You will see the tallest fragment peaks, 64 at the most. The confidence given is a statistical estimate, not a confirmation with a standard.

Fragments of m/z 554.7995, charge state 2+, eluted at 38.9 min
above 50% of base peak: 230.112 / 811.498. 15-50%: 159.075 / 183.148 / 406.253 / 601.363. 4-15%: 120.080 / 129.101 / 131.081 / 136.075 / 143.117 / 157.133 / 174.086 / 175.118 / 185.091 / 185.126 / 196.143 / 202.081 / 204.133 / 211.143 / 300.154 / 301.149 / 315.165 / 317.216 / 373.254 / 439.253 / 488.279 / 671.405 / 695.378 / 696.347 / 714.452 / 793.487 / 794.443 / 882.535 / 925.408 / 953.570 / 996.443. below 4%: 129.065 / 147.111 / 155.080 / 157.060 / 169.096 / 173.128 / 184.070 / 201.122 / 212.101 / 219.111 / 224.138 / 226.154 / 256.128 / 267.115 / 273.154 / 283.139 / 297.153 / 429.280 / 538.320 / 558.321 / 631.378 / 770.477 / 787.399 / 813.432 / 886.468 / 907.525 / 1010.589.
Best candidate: NSIYNSILGK (90%)
Modifications: none
Elemental formula: C49H81N13O16
Precursor error: -7.2 ppm
Matched intensity: 13%
Cleavages seen: 6 of 9
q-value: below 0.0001
Observed mass: 1107.584 Da
Fragment annotation:
ion	m/z
y7	794.443
y1-H2O	129.101
immonium Y	136.075
b2	202.081
y3	317.216
a2	174.086
y2	204.133
b3	315.165
b3-H2O	297.153
y1	147.111
y6	631.378
y8	907.525
b2-H2O	184.070

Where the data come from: The protein sample was treated with trypsin for digestion. Acquisition details: instrument Orbitrap Exploris 480, fragmentation HCD.